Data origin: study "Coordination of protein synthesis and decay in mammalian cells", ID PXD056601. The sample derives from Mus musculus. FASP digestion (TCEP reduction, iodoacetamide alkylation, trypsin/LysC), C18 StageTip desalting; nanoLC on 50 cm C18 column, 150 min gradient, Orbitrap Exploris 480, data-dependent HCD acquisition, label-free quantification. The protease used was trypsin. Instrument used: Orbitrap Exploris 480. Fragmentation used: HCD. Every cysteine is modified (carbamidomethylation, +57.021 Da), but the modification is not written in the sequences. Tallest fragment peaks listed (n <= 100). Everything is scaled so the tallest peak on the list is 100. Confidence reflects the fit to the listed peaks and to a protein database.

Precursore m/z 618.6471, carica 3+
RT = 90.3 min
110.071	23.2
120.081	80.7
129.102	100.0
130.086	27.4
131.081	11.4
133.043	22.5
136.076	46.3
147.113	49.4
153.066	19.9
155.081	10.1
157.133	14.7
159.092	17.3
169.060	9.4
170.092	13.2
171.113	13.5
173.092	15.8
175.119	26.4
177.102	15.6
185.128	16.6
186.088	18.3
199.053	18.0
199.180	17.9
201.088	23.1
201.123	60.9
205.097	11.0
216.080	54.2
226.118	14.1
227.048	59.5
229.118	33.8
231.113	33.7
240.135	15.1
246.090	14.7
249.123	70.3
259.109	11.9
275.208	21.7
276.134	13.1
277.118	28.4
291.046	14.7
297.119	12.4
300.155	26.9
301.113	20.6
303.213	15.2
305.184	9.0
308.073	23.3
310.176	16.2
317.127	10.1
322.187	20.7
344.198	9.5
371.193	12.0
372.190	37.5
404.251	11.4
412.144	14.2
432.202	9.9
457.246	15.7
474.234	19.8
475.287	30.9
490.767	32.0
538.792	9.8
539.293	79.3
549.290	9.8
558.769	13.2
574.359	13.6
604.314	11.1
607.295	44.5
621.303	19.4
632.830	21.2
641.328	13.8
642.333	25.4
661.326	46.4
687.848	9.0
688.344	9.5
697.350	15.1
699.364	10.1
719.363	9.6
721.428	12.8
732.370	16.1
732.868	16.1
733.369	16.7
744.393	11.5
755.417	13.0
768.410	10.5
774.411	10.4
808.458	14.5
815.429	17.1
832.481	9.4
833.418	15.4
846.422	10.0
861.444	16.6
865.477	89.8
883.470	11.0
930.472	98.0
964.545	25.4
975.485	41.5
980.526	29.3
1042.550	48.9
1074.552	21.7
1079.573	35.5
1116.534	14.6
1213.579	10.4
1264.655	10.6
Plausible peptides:
* EFLAEGQDVGSFVAEKK - firm, 99%
PTMs: none
Error: -0.7 ppm
Organism: Mus musculus
Order not fixed by the main ion series: E1-F2
What each peak is: y1+ +K = 147.113, y2+ +K = 275.208, y3+ +E = 404.251, y4+ +A = 475.287, y5+ +V = 574.359, y6+ +F = 721.428, y7+ +S = 808.458, y8+ +G = 865.477, y9+ +V = 964.545, y10+ +D = 1079.573, y11++ +Q = 604.314, y12+ +G = 1264.655, y12++ = 632.830, y13++ +E = 697.350, y14++ +A = 732.868, b2+ +EF = 277.118, y1-H2O+ = 129.102, y1-NH3+ = 130.086, y13-H2O++ = 688.344, b2-H2O+ = 259.109, b3-H2O+ = 372.190, a2+ = 249.123, internal VAE = 300.155, internal GQD = 301.113, internal LAEG = 371.193, immonium F = 120.081, y14++ 13C = 733.369
Probably co-isolated: CM[Oxidation]PTFQFYK, charge 2, m/z 619.27; its peaks: b2+ = 308.073, y2+ = 310.176, y3+ = 457.246, y5+ = 732.370, y6+ = 833.418, y7+ = 930.472